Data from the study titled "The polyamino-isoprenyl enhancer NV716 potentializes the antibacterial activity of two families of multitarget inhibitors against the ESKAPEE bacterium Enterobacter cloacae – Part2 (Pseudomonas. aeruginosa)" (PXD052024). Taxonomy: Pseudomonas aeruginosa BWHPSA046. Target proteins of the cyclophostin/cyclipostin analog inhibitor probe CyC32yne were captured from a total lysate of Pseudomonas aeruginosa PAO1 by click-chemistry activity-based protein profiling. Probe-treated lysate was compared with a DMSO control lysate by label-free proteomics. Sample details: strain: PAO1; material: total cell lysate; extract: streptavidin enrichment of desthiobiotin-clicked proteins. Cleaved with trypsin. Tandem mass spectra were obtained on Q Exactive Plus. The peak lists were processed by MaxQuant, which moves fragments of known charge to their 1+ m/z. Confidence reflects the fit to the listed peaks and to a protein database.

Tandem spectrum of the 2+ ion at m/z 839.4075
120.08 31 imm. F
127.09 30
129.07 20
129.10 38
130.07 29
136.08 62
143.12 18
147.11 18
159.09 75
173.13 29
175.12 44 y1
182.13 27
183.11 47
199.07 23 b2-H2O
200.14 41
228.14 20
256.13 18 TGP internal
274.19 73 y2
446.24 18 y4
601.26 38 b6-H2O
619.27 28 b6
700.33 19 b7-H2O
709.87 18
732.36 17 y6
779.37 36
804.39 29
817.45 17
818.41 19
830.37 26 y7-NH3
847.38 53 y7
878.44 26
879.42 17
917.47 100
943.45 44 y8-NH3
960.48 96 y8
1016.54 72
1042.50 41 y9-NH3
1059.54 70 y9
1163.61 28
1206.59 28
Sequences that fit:
1. DTGPTFVIDDK(+43.01)GDVR	90%
Chemical formula: C71H112N20O27 | Calculated monoisotopic mass: 1676.8006 Da | Precursor error: -0.1 ppm | Bond coverage: 7 of 14 | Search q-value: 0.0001 | Stretches of unproven order: D1-F6, D10-K11, G12-D13